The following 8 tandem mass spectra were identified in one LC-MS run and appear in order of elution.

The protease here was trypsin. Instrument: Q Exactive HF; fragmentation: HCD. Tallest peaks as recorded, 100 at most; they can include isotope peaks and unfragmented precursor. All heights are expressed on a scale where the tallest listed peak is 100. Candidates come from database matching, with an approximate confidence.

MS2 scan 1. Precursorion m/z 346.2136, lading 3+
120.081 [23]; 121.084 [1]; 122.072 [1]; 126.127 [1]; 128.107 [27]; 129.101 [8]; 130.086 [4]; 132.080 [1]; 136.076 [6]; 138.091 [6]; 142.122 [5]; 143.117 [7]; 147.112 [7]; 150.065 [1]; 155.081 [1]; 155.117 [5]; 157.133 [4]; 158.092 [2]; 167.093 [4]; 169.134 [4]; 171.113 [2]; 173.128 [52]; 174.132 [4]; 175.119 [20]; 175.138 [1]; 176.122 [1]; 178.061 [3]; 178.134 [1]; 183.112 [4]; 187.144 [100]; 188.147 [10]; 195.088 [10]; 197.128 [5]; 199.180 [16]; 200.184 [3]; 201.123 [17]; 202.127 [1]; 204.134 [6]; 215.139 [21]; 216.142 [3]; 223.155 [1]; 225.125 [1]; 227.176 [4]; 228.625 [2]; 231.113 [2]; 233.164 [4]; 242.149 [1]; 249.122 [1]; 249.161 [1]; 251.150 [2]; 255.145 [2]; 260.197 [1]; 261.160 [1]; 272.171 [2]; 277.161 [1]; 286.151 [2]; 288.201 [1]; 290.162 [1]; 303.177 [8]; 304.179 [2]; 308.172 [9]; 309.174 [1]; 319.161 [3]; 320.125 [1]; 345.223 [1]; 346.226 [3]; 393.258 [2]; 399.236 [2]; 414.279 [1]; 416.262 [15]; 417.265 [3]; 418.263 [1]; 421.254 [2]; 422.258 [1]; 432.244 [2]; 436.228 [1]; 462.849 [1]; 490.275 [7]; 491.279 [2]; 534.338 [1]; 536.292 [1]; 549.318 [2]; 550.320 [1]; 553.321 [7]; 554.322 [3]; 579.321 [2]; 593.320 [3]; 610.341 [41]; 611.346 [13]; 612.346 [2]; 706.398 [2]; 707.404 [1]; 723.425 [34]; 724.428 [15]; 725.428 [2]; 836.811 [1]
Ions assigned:
y1: 175.12
y2: 303.18
y3: 416.26
y4: 553.32
y4^2: 277.16
y5: 610.34
y6: 723.43
b2: 201.12
y1-NH3: 158.09
y2-NH3: 286.15
y3-NH3: 399.24
y4-NH3: 536.29
y5-NH3: 593.32
y6-NH3: 706.40
b2-H2O: 183.11
a2: 173.13
LGH internal: 308.17
ILGH internal: 421.25
GHLQ internal: 436.23
a2+i: 174.13
a2+2i: 175.14
y1+i: 176.12
b2+i: 202.13
y2+i: 304.18
LGH internal+i: 309.17
y3+i: 417.27
ILGH internal+i: 422.26
y4+i: 554.32
y5+i: 611.35
y5+2i: 612.35
y6-NH3+i: 707.40
y6+i: 724.43
y6+2i: 725.43
Proposed peptide: VTILGHLQR
How sure: confident
Other contenders: n/a
Modified residues: none
Backbone bonds with an ion: 7 of 8
Measured neutral mass: 1035.619 Da

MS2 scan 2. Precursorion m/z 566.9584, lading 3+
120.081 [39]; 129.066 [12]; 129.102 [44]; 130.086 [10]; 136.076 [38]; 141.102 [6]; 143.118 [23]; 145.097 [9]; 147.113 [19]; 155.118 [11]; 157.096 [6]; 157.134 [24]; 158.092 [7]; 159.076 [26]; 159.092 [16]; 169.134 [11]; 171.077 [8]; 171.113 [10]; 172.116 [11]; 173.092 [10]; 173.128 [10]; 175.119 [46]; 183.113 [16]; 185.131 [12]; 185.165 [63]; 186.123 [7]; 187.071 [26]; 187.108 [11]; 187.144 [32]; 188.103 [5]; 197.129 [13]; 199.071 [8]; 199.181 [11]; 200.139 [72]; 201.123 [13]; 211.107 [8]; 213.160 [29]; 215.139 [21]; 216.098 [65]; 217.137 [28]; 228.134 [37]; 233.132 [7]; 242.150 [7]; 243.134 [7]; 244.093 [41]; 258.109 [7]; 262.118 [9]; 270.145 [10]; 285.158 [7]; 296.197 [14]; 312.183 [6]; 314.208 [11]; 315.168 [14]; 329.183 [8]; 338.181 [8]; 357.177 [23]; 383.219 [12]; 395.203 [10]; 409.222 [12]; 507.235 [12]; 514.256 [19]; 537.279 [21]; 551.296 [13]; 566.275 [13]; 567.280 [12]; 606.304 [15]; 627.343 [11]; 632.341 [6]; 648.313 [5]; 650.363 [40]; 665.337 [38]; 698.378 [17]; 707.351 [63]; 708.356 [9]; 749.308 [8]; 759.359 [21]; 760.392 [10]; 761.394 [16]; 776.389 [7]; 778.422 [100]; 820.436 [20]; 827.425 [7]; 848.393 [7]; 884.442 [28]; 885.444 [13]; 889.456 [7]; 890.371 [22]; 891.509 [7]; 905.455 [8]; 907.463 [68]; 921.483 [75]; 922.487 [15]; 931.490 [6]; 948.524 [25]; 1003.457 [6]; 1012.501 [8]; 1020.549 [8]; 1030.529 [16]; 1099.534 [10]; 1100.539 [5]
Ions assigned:
y1: 175.12
y3: 383.22
y4: 514.26
y5: 627.34
y6: 698.38
y7: 827.43
y8: 884.44
y9: 1012.50
y10: 1099.53
b2: 216.10
b3: 315.17
y1-NH3: 158.09
b2-NH3: 199.07
a2: 188.10
y8+i: 885.44
y10+i: 1100.54
Proposed peptide: TNVLTASQGEAIMAHR
How sure: probable
Other contenders: n/a
Modified residues: none
Backbone bonds with an ion: 11 of 15
Measured neutral mass: 1697.853 Da
Probable co-eluting peptide: NLEINGVGYR (2+, m/z 567.80): b2 228.13, y2 338.18, b3 357.18, y3 395.20, y5 551.30, y6 665.34, y7 778.42, y8 907.46, y9 1020.55

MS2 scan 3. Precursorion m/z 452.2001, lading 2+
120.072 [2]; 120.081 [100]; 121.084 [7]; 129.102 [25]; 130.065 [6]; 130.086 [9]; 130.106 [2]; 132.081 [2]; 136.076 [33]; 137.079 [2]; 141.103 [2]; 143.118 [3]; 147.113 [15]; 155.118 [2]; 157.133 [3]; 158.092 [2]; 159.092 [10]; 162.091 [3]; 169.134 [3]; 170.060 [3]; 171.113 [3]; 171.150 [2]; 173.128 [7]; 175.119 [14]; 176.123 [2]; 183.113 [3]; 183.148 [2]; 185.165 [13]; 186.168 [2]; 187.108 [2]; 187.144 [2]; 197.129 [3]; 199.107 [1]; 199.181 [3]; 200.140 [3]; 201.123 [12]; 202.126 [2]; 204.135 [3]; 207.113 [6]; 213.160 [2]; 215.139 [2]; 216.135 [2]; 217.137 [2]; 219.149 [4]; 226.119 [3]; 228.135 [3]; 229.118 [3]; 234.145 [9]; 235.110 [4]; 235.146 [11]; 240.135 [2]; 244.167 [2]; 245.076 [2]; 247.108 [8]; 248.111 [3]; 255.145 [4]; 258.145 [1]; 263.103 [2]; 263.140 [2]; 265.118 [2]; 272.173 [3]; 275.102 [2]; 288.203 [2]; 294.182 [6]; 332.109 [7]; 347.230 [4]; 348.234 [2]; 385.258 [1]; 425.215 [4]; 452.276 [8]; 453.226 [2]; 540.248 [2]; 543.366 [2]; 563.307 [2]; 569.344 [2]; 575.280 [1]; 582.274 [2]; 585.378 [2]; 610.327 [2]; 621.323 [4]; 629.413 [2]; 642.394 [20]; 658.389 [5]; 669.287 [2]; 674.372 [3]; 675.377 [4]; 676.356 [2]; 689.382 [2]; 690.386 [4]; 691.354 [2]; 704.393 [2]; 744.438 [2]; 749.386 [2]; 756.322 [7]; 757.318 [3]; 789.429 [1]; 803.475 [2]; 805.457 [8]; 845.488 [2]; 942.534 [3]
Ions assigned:
y1: 147.11
y2: 294.18
y3: 425.22
y4: 540.25
y5: 669.29
y6: 756.32
b2: 235.11
y1-H2O: 129.10
y1-NH3: 130.09
a2: 207.11
SED internal: 332.11
immonium F: 120.08
immonium F+i: 121.08
y1-H2O+i: 130.11
Proposed peptide: FSEDMFK
How sure: confident
Other contenders: n/a
Modified residues: none
Backbone bonds with an ion: 6 of 6
Measured neutral mass: 902.386 Da

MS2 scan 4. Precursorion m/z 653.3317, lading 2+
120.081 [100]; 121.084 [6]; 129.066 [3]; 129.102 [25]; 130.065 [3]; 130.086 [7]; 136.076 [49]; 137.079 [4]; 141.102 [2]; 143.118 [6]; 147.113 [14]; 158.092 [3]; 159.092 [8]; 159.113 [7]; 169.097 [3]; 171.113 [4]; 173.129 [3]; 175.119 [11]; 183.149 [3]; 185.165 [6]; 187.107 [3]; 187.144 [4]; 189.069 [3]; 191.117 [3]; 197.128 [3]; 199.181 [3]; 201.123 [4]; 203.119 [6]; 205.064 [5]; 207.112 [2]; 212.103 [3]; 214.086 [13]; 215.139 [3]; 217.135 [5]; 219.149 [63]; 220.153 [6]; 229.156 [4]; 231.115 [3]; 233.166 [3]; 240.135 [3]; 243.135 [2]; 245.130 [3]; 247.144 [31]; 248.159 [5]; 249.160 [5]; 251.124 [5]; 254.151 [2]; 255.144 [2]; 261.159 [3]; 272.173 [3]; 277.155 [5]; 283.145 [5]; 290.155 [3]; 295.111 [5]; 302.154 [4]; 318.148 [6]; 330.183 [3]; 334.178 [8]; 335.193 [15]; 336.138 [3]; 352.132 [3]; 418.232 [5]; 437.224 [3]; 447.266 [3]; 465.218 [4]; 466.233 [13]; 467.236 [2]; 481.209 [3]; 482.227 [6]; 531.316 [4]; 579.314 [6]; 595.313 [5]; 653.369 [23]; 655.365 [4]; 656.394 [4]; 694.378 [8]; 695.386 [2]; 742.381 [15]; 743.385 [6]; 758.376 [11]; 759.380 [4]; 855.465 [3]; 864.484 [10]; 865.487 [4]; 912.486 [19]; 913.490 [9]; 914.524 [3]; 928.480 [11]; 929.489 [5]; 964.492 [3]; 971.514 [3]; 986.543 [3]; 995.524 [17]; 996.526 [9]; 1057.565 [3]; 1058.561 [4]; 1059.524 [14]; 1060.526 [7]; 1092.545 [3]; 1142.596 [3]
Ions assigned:
y1: 147.11
y2: 248.16
y3: 335.19
y4: 466.23
y5: 579.31
y6: 742.38
y7: 855.47
y8: 912.49
y9: 1059.52
b2: 247.14
y1-H2O: 129.10
y1-NH3: 130.09
y9-CH4SO: 995.52
y10-CH4SO: 1142.60
b3-CH4SO: 330.18
a2: 219.15
GI-CO internal: 143.12
GI internal: 171.11
M(ox)G internal: 205.06
IM internal: 245.13
IY-CO internal: 249.16
IY internal: 277.16
FM(ox) internal: 295.11
M(ox)GI internal: 318.15
GIY internal: 334.18
FM(ox)G internal: 352.13
FM(ox)GI internal: 465.22
M(ox)GIY internal: 481.21
immonium F: 120.08
immonium Y: 136.08
immonium F+i: 121.08
immonium Y+i: 137.08
a2+i: 220.15
y4+i: 467.24
y6+i: 743.39
y8+i: 913.49
y9-CH4SO+i: 996.53
y9+i: 1060.53
Proposed peptide: VFM(ox)GIYIMSTK
How sure: confident
Other contenders: n/a
Modified residues: oxidation on M3
Backbone bonds with an ion: 9 of 10
Measured neutral mass: 1304.649 Da

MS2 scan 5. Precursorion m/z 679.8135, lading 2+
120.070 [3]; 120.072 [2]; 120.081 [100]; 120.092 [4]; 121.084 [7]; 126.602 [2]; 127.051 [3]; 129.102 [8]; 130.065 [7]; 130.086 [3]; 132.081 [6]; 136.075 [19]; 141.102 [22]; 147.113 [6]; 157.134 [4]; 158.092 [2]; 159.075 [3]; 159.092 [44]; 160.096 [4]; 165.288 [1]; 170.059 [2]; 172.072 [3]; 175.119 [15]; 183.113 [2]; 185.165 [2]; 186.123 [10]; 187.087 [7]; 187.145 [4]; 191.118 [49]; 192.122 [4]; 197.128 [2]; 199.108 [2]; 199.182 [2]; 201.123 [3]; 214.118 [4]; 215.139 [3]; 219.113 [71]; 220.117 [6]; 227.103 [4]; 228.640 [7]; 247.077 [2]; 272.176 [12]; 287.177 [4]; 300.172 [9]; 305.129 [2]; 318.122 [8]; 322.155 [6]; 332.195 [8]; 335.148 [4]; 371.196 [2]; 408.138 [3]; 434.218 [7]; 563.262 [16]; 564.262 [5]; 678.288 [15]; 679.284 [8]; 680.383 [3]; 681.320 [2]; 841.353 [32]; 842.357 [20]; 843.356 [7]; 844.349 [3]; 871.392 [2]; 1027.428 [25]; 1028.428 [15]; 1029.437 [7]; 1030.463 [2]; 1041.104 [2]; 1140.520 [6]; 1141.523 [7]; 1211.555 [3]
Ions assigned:
y1: 175.12
y2: 335.15
y3: 434.22
y4: 563.26
y6: 841.35
y7: 1027.43
y8: 1140.52
y9: 1211.56
b2: 219.11
b3: 332.20
y1-NH3: 158.09
y2-NH3: 318.12
a2: 191.12
LW-CO internal: 272.18
LW internal: 300.17
YDE internal: 408.14
immonium F: 120.08
immonium Y: 136.08
immonium W: 159.09
immonium F+i: 121.08
immonium W+i: 160.10
a2+i: 192.12
b2+i: 220.12
y4+i: 564.26
y6+i: 842.36
y6+2i: 843.36
y7+i: 1028.43
y7+2i: 1029.44
y8+i: 1141.52
Proposed peptide: FALWYDEVC(cam)R
How sure: confident
Other contenders: n/a
Modified residues: carbamidomethylation on C9
Backbone bonds with an ion: 8 of 9
Measured neutral mass: 1357.612 Da

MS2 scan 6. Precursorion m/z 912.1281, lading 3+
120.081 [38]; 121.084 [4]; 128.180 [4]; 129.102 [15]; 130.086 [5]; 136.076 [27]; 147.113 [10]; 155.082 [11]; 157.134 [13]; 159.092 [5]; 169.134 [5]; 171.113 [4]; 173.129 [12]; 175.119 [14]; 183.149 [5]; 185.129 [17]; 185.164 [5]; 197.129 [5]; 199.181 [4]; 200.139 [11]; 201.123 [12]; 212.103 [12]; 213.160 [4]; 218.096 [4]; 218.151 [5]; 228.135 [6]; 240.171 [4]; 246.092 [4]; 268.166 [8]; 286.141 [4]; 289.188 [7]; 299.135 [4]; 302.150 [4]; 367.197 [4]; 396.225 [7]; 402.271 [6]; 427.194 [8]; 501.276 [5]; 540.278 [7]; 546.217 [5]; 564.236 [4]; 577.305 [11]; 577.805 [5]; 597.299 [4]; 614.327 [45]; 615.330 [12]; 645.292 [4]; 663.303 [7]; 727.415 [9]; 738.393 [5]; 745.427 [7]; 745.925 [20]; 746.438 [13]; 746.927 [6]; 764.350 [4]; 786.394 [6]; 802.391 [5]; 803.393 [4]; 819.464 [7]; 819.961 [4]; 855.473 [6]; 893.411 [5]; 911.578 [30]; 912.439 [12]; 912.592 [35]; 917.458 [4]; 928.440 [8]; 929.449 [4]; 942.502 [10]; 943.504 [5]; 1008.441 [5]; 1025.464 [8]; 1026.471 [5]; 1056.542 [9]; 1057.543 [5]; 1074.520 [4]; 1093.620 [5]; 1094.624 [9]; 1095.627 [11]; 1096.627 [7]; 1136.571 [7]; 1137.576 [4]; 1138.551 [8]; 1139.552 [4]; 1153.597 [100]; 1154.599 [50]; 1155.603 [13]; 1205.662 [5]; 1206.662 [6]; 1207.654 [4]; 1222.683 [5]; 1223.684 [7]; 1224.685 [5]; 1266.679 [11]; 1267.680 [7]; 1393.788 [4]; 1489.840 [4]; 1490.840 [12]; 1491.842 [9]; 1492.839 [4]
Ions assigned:
y1: 175.12
y5: 614.33
y6: 727.42
y7: 855.47
y8: 942.50
y9: 1056.54
y10: 1153.60
y10^2: 577.31
y11: 1266.68
b2: 201.12
b5: 564.24
b6: 663.30
b7: 764.35
b9: 1025.46
b10: 1138.55
y5-NH3: 597.30
y10-NH3: 1136.57
b5-H2O: 546.22
b6-H2O: 645.29
b8-H2O: 893.41
b9-NH3: 1008.44
a2: 173.13
LG internal: 171.11
VI-CO internal: 185.16
NL-CO internal: 200.14
PN internal: 212.10
VI internal: 213.16
NL internal: 228.14
PNS internal: 299.14
PNSQ internal: 427.19
PNSQI internal: 540.28
immonium F: 120.08
immonium F+i: 121.08
y10^2+i: 577.81
y5+i: 615.33
y8+i: 943.50
b9+i: 1026.47
y9+i: 1057.54
y10-NH3+i: 1137.58
b10+i: 1139.55
y10+i: 1154.60
y10+2i: 1155.60
y11+i: 1267.68
Proposed peptide: SLESM(ox)VTFNLGSSVIPNSQIPNVER
How sure: confident
Other contenders: n/a
Modified residues: oxidation on M5
Backbone bonds with an ion: 14 of 24
Measured neutral mass: 2733.362 Da

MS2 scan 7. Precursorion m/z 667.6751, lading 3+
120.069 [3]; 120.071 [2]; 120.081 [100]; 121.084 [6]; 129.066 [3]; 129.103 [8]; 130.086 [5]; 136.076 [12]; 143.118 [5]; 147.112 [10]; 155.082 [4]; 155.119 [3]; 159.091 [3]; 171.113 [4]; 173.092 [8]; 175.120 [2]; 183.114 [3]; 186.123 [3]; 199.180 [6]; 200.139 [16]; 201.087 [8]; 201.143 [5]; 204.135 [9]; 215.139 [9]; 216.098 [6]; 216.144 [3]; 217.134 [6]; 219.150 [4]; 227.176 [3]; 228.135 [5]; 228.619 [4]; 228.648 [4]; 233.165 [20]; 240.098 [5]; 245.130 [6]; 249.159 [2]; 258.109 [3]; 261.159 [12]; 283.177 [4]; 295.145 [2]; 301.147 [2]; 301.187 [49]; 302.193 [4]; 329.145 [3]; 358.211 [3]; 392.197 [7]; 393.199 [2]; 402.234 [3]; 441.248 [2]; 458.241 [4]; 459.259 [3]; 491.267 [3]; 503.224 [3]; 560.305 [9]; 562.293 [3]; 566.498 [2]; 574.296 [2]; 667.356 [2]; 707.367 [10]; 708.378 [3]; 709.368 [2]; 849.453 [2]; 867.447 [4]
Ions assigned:
y1: 147.11
y2: 204.14
y3: 301.19
y4: 402.23
y5: 459.26
y6: 560.31
y7: 707.37
b2: 261.16
b7: 867.45
y1-H2O: 129.10
y1-NH3: 130.09
y2-H2O: 186.12
y3-H2O: 283.18
y5-H2O: 441.25
b4-H2O: 458.24
a2: 233.17
VA-CO internal: 143.12
PG internal: 155.08
VA internal: 171.11
AE-CO internal: 173.09
AE internal: 201.09
SQ internal: 216.10
PF-CO internal: 217.13
EQ-H2O internal: 240.10
PF internal: 245.13
EQ internal: 258.11
FF internal: 295.15
AEQ internal: 329.15
PFF internal: 392.20
PFFV internal: 491.27
immonium F: 120.08
immonium F+i: 121.08
y3+i: 302.19
PFF internal+i: 393.20
Proposed peptide: FLSQPFFVAEQFTGTPGK
How sure: confident
Other contenders: n/a
Modified residues: none
Backbone bonds with an ion: 9 of 17
Measured neutral mass: 2000.003 Da

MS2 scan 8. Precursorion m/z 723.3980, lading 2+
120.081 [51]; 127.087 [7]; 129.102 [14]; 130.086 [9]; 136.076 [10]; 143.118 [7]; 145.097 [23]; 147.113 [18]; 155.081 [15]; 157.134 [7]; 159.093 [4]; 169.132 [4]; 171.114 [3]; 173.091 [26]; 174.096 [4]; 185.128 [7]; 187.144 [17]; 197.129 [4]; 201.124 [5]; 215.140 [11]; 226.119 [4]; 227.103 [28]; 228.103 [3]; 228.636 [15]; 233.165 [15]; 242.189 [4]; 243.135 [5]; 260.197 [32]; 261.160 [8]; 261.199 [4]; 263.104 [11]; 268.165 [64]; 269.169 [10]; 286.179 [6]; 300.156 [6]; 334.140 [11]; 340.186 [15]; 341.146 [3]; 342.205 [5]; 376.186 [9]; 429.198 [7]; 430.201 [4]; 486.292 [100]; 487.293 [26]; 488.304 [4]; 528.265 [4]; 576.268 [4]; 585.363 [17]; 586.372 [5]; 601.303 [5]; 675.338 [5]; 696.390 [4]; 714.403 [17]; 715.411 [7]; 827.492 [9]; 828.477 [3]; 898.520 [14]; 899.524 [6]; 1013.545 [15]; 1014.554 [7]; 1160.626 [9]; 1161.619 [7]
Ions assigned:
y1: 147.11
y2: 260.20
y4: 486.29
y5: 585.36
y6: 714.40
y7: 827.49
y8: 898.52
y9: 1013.55
y10: 1160.63
b2: 173.09
b3: 286.18
y1-H2O: 129.10
y1-NH3: 130.09
y6-H2O: 696.39
b2-H2O: 155.08
b3-H2O: 268.17
b6-H2O: 601.30
a2: 145.10
AL-CO internal: 157.13
VP-CO internal: 169.13
AL internal: 185.13
TI-CO internal: 187.14
VP internal: 197.13
TI internal: 215.14
PE internal: 227.10
IF-CO internal: 233.17
LE internal: 243.14
IF internal: 261.16
FD internal: 263.10
DAL internal: 300.16
FDA internal: 334.14
PEI internal: 340.19
LEV internal: 342.21
IFD internal: 376.19
DALE internal: 429.20
immonium F: 120.08
b2+i: 174.10
PE internal+i: 228.10
y2+i: 261.20
b3-H2O+i: 269.17
DALE internal+i: 430.20
y4+i: 487.29
y6+i: 715.41
y8+i: 899.52
y9+i: 1014.55
Proposed peptide: ATIFDALEVPEIK
How sure: confident
Other contenders: n/a
Modified residues: none
Backbone bonds with an ion: 10 of 12
Measured neutral mass: 1444.781 Da